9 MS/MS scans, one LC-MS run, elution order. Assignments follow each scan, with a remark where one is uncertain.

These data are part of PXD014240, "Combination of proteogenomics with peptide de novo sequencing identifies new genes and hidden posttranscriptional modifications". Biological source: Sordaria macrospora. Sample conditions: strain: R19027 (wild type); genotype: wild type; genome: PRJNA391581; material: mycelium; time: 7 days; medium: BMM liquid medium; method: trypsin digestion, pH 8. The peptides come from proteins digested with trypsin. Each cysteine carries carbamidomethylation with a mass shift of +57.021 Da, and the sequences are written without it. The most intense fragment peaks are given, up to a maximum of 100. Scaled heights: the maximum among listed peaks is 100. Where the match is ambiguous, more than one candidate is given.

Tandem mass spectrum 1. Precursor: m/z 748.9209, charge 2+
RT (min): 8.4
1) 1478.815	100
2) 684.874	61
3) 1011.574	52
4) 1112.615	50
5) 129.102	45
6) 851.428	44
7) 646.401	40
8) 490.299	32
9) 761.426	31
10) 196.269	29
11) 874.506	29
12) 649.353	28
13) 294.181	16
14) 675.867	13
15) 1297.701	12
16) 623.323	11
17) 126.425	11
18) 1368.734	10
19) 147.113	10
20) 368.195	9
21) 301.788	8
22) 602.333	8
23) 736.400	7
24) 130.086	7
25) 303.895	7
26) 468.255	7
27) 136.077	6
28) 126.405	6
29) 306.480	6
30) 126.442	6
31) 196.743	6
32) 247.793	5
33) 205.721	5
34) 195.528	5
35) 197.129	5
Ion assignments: 147.113 y1+ | 294.181 y2+ | 490.299 y4+ | 646.401 y5+ | 761.426 y6+ | 874.506 y7+ | 1011.574 y8+ | 1112.615 y9+ | 1297.701 y11+ | 649.353 y11++ | 1368.734 y12+ | 684.874 y12++ | 623.323 b6+ | 736.400 b7+ | 851.428 b8+ | 602.333 b11++ | 675.867 b12++ | 129.102 y1-H2O+ | 130.086 y1-NH3+ | 368.195 b4-NH3+ | 468.255 b5-H2O+ | 197.129 internal-PV
Leading candidate: KAGQTHLDRPVFK
Certainty: 0.99
Alternatives: none close
Modified residues: none
Calculated mass: 1495.8259 Da
Bonds covered: 10 of 12
Source protein: Succinate--CoA ligase [ADP-forming] subunit alpha, mitochondrial (SMACR_03928, A0A8S9A0M0)
Location: 77-89
Organism: Sordaria macrospora
Neutral mass: 1495.827 Da

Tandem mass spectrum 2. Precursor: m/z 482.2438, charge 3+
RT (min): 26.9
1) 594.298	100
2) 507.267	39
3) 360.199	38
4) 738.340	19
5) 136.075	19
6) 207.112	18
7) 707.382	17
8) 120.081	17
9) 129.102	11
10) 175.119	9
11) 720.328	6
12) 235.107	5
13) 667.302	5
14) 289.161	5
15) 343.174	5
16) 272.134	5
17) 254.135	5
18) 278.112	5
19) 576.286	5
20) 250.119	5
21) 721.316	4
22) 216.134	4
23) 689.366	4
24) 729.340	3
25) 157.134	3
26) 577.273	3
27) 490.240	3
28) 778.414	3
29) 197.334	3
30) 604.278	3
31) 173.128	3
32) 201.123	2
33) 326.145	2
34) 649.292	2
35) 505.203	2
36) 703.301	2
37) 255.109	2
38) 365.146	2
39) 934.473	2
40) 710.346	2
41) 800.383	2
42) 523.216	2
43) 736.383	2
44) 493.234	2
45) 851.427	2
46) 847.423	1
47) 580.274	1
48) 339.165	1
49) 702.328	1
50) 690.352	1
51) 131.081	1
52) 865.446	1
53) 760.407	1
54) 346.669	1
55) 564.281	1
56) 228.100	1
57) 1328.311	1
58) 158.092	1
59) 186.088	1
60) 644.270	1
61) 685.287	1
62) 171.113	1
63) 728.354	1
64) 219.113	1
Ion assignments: 175.119 y1+ | 289.161 y2+ | 360.199 y3+ | 507.267 y4+ | 254.135 y4++ | 594.298 y5+ | 707.382 y6+ | 778.414 y7+ | 865.446 y8+ | 216.134 b2+ | 493.234 b4+ | 580.274 b5+ | 667.302 b6+ | 738.340 b7+ | 851.427 b8+ | 158.092 y1-NH3+ | 272.134 y2-NH3+ | 343.174 y3-NH3+ | 490.240 y4-NH3+ | 576.286 y5-H2O+ | 577.273 y5-NH3+ | 689.366 y6-H2O+ | 690.352 y6-NH3+ | 760.407 y7-H2O+ | 934.473 y9-H2O+ | 649.292 b6-H2O+ | 720.328 b7-H2O+ | 721.316 b7-NH3+ | 710.346 a7+ | 173.128 internal-LS-CO | 186.088 internal-AN | 201.123 internal-LS | 207.112 internal-SF-CO | 219.113 internal-FA | 235.107 internal-SF | 250.119 internal-NY-CO | 278.112 internal-NY | 365.146 internal-NYS | 120.081 F immonium | 136.075 Y immonium
Leading candidate: SKNYSSALSFANR
Certainty: 0.95
Alternatives: KSNYSSALSFANR - 0.05
Modified residues: none
Calculated mass: 1443.7106 Da
Bonds covered: 10 of 12
Source protein: Coatomer subunit alpha (SMACR_03535, A0A8S8ZZB5)
Location: 1118-1130
Organism: Sordaria macrospora
Neutral mass: 1443.710 Da

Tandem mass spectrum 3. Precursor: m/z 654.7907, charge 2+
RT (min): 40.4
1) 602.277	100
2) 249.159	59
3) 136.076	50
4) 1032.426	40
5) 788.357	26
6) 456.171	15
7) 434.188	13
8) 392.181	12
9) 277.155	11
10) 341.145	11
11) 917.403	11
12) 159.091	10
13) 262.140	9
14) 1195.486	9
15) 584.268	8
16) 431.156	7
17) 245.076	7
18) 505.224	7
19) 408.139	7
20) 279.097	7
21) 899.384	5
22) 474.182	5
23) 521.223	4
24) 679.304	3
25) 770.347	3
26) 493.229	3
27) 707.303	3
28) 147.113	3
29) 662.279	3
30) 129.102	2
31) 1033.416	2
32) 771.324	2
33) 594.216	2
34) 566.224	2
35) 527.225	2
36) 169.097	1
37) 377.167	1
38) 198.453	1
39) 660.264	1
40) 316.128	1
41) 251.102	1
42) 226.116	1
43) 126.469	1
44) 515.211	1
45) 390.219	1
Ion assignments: 147.113 y1+ | 262.140 y2+ | 377.167 y3+ | 434.188 y4+ | 505.224 y5+ | 602.277 y6+ | 788.357 y7+ | 917.403 y8+ | 1032.426 y9+ | 1195.486 y10+ | 277.155 b2+ | 392.181 b3+ | 521.223 b4+ | 707.303 b5+ | 129.102 y1-H2O+ | 584.268 y6-H2O+ | 770.347 y7-H2O+ | 771.324 y7-NH3+ | 899.384 y8-H2O+ | 249.159 a2+ | 493.229 a4+ | 679.304 a5+ | 169.097 internal-PA | 245.076 internal-DE | 251.102 internal-YD-CO | 279.097 internal-YD | 316.128 internal-EW | 341.145 internal-PAGD | 408.139 internal-YDE | 431.156 internal-DEW | 456.171 internal-PAGDD | 594.216 internal-YDEW | 136.076 Y immonium | 159.091 W immonium
Leading candidate: LYDEWPAGDDK
Certainty: 0.99
Alternatives: none close
Modified residues: none
Calculated mass: 1307.5670 Da
Bonds covered: 10 of 10
Source protein: 26S proteasome regulatory subunit RPN1 (SMACR_04798, A0A8S9A7L0)
Location: 112-122
Organism: Sordaria macrospora
Neutral mass: 1307.567 Da

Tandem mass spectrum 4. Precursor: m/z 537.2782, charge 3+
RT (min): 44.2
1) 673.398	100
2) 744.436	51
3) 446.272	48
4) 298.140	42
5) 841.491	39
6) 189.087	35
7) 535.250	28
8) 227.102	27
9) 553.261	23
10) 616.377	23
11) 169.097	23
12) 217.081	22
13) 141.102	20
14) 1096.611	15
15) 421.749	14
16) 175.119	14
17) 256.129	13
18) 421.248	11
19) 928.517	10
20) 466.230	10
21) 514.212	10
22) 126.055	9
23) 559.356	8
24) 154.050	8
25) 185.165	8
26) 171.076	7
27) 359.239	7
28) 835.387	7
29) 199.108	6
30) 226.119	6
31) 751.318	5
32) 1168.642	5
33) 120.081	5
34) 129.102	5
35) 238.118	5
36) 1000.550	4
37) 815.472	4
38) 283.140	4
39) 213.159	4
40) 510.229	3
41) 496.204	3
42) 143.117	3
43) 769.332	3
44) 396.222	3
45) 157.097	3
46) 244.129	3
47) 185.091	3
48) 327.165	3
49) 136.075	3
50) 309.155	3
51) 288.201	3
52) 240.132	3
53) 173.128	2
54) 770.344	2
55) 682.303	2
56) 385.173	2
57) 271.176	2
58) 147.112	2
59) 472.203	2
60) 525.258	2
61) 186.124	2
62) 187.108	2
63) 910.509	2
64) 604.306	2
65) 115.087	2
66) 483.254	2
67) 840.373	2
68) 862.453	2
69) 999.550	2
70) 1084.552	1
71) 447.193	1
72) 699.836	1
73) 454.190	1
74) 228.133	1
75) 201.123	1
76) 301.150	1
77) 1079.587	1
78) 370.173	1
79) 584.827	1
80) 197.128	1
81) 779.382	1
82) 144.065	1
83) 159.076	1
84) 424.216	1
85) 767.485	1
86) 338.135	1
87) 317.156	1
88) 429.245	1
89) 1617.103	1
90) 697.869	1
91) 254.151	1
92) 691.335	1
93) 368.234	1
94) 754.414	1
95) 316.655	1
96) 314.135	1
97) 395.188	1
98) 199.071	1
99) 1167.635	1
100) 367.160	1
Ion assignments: 175.119 y1+ | 288.201 y2+ | 359.239 y3+ | 446.272 y4+ | 559.356 y5+ | 616.377 y6+ | 673.398 y7+ | 744.436 y8+ | 841.491 y9+ | 421.248 y9++ | 928.517 y10+ | 999.550 y11+ | 1096.611 y12+ | 217.081 b2+ | 314.135 b3+ | 514.212 b5+ | 682.303 b7+ | 769.332 b8+ | 271.176 y2-NH3+ | 429.245 y4-NH3+ | 910.509 y10-H2O+ | 1079.587 y12-NH3+ | 199.071 b2-H2O+ | 496.204 b5-H2O+ | 751.318 b8-H2O+ | 189.087 a2+ | 141.102 internal-AP-CO | 157.097 internal-SP-CO | 159.076 internal-AS | 169.097 internal-AP | 173.128 internal-IS-CO | 185.091 internal-SP | 199.108 internal-EP-CO | 201.123 internal-IS | 226.119 internal-PAG | 227.102 internal-EP | 228.133 internal-GGI | 238.118 internal-PAS-H2O | 240.132 internal-APA | 256.129 internal-PAS | 283.140 internal-PAGG | 298.140 internal-PEA | 327.165 internal-APAS | 396.222 internal-PAGGI | 424.216 internal-PASPA | 466.230 internal-PEAPA | 483.254 internal-PAGGIS | 553.261 internal-PEAPAS
Leading candidate: SEPEAPASPAGGISALR
Certainty: 0.98
Alternatives: none close
Modified residues: none
Calculated mass: 1608.8107 Da
Bonds covered: 14 of 16
Source protein: Uncharacterized protein (SMACR_08461, A0A8S8ZEN4)
Location: 470-486
Organism: Sordaria macrospora
Neutral mass: 1608.813 Da

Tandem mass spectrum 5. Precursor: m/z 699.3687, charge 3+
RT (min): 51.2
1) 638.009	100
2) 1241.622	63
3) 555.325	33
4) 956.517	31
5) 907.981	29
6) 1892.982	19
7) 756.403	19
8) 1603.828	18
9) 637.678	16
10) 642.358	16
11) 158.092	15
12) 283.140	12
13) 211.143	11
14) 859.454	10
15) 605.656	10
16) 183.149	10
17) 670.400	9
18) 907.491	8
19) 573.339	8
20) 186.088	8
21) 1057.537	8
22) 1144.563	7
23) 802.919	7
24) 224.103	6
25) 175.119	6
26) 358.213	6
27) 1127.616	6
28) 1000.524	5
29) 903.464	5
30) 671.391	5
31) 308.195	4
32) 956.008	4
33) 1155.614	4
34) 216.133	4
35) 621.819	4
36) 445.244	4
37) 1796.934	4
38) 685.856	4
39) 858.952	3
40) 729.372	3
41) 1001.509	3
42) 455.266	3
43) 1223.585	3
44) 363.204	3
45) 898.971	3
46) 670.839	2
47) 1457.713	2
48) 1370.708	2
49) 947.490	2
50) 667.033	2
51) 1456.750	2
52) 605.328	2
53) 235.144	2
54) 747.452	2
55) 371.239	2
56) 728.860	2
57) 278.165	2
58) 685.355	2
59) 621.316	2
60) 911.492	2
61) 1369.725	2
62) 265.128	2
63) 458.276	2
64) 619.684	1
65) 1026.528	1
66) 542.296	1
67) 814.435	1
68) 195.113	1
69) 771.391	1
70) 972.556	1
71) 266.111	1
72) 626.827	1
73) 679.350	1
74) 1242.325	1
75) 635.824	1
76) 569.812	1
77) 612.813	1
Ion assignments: 175.119 y1+ | 371.239 y3+ | 458.276 y4+ | 555.325 y5+ | 278.165 y5++ | 642.358 y6+ | 756.403 y7+ | 903.464 y8+ | 1000.524 y9+ | 1057.537 y10+ | 1144.563 y11+ | 1241.622 y12+ | 621.316 y12++ | 1369.725 y13+ | 685.355 y13++ | 1456.750 y14+ | 1603.828 y15+ | 858.952 y16++ | 907.491 y17++ | 605.328 y17+++ | 956.008 y18++ | 637.678 y18+++ | 186.088 b2+ | 283.140 b3+ | 771.391 b15++ | 612.813 y12-NH3++ | 1796.934 y17-NH3+ | 898.971 y17-NH3++ | 1892.982 y18-H2O+ | 947.490 y18-NH3++ | 265.128 b3-H2O+ | 266.111 b3-NH3+ | 158.092 a2+ | 183.149 internal-PL-CO | 195.113 internal-PP | 211.143 internal-PL | 216.133 internal-SK | 308.195 internal-PPL | 358.213 internal-PLF | 363.204 internal-FSK | 445.244 internal-PLFS | 455.266 internal-PPLF | 542.296 internal-PPLFS | 573.339 internal-PLFSK
Leading candidate: NAPPLFSKPSGPFNSPSPVR
Certainty: 0.99
Alternatives: none close
Modified residues: none
Calculated mass: 2095.0851 Da
Bonds covered: 17 of 19
Source protein: Nucleoporin Nup159/Nup146 N-terminal domain-containing protein (SMACR_04904, A0A8S8ZPS7)
Location: 1033-1052
Organism: Sordaria macrospora
Neutral mass: 2095.084 Da

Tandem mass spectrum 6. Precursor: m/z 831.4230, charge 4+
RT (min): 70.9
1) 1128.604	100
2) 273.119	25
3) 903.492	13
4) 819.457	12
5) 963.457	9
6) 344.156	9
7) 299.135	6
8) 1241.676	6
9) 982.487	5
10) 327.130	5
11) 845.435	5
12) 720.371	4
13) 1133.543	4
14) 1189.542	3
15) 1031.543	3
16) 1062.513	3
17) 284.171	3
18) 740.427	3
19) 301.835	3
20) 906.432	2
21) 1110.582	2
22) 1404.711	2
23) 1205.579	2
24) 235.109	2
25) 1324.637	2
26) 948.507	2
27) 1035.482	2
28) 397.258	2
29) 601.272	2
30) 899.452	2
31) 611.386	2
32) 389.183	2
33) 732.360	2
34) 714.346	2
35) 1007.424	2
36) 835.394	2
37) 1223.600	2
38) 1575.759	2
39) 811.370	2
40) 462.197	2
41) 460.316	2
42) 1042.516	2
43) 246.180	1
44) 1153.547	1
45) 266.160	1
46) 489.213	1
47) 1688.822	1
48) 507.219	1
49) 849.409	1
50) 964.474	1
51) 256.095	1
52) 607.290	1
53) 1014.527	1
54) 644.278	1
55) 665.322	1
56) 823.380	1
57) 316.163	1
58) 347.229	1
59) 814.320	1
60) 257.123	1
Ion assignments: 284.171 y2+ | 397.258 y3+ | 611.386 y5+ | 740.427 y6+ | 903.492 y7+ | 301.835 y7+++ | 1031.543 y8+ | 1128.604 y9+ | 1241.676 y10+ | 273.119 b3+ | 344.156 b4+ | 507.219 b5+ | 266.160 y2-H2O+ | 1014.527 y8-NH3+ | 256.095 b3-NH3+ | 327.130 b4-NH3+ | 489.213 b5-H2O+ | 316.163 a4+ | 235.109 internal-AY | 257.123 internal-NAA | 389.183 internal-PQY | 732.360 internal-PQYETI
Leading candidate: SNAAYATGQLILHSTDSSTYLPQYETILHK
Certainty: 0.90
Alternatives: none close
Modified residues: none
Calculated mass: 3321.6517 Da
Bonds covered: 11 of 29
Neutral mass: 3321.663 Da

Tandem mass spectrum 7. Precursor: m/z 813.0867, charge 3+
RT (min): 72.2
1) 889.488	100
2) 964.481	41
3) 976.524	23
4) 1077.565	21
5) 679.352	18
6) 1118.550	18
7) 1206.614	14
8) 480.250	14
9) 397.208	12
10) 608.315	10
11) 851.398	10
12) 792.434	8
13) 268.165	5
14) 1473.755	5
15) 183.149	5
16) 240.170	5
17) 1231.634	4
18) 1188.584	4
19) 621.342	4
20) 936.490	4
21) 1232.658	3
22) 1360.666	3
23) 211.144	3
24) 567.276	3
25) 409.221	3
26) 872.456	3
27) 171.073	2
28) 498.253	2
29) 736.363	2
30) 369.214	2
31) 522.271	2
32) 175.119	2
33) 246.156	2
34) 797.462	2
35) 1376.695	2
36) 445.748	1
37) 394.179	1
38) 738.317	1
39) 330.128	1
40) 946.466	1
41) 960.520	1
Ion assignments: 175.119 y1+ | 246.156 y2+ | 409.221 y3+ | 480.250 y4+ | 608.315 y5+ | 679.352 y6+ | 792.434 y7+ | 889.488 y8+ | 976.524 y9+ | 1077.565 y10+ | 1206.614 y11+ | 1376.695 y13+ | 1473.755 y14+ | 522.271 b4+ | 621.342 b5+ | 736.363 b6+ | 851.398 b7+ | 964.481 b8+ | 1118.550 b10+ | 1231.634 b11+ | 1360.666 b12+ | 872.456 y8-NH3+ | 1188.584 y11-H2O+ | 211.144 b2-NH3+ | 946.466 b8-H2O+ | 936.490 a8+ | 268.165 internal-IPG | 330.128 internal-VDD | 369.214 internal-SPLA | 394.179 internal-VYM | 397.208 internal-PGIE | 498.253 internal-PGIET
Leading candidate: KVYMVDDIPGIETSPLAQAYAR
Certainty: 0.99
Alternatives: none close
Modified residues: none
Calculated mass: 2436.2359 Da
Bonds covered: 18 of 21
Source protein: MGS-like domain-containing protein (SMACR_05730, A0A8S8ZBR0)
Location: 284-305
Organism: Sordaria macrospora
Neutral mass: 2436.238 Da

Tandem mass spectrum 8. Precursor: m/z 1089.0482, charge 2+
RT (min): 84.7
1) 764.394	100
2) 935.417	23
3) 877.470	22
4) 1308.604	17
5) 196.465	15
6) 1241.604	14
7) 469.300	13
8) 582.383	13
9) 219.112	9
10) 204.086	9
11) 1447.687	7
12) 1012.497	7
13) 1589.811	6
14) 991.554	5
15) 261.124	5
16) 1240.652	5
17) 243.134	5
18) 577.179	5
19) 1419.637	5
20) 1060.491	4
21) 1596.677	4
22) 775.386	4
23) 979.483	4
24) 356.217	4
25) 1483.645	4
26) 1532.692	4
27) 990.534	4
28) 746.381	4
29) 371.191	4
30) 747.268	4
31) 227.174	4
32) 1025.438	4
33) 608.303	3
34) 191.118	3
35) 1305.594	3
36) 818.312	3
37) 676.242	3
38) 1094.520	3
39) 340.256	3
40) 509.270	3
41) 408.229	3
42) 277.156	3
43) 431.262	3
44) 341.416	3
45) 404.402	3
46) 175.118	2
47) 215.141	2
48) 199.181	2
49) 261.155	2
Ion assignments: 408.229 y3+ | 509.270 y4+ | 764.394 y7+ | 877.470 y8+ | 1240.652 y11+ | 219.112 b2+ | 277.156 y2-NH3+ | 746.381 y7-H2O+ | 191.118 a2+ | 371.191 internal-LEQ
Leading candidate: AFLEQSNFSYIIPSATNFK
Certainty: 0.90
Alternatives: none close
Modified residues: none
Calculated mass: 2176.0841 Da
Bonds covered: 6 of 18
Source protein: Trafficking protein particle complex II-specific subunit 65 IgD3 domain-containing protein (SMACR_02794, A0A8S9A3P8)
Location: 17-35
Organism: Sordaria macrospora
Neutral mass: 2176.082 Da

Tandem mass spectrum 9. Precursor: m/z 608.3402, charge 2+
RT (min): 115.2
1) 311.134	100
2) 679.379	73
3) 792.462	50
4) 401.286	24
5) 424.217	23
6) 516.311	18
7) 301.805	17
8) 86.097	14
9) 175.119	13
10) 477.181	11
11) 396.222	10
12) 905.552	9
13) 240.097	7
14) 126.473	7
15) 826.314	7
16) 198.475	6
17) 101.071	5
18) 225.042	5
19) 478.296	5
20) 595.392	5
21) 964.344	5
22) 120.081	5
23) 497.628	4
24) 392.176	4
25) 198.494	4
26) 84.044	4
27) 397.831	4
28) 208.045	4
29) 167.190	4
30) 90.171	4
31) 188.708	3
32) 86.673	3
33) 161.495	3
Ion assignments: 679.379 y5+ | 792.462 y6+ | 905.552 y7+ | 311.134 b2+ | 424.217 b3+ | 396.222 a3+ | 84.044 Q-NH3 immonium | 86.097 L/I immonium | 101.071 Q immonium | 120.081 F immonium
Leading candidate: FYLIQQYLK
Certainty: 0.75
Alternatives: none close
Neutral mass: 1214.666 Da